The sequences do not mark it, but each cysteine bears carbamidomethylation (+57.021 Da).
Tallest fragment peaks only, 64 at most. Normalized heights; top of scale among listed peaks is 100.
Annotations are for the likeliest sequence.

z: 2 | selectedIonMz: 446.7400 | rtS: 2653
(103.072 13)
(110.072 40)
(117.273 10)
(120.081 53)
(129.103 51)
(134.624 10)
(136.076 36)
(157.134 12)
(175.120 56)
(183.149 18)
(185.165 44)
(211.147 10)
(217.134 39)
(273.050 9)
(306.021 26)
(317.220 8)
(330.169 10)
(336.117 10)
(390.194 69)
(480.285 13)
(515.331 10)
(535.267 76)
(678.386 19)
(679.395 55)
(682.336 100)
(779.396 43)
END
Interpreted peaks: 120.081: imm(F), 175.120: y_1, 183.149: a_2, 211.147: b_2, 390.194: y_6++, 535.267: y_4, 682.336: y_5, 779.396: y_6
Assignment: LPFSCLR, fairly high
Modified residues: only the fixed ones | Error: +2.0 ppm | Share of listed intensity explained: 50% | Backbone bonds with an ion: 4 of 6 | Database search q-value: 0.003 | Measured neutral mass: 891.465 Da

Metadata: Species sampled: Homo sapiens. Sample conditions: run type: fraction series; material: kidney cortex biopsy, pooled; fraction: gel slice 06. For digestion, trypsin was used. Instrument of acquisition: Q Exactive HF.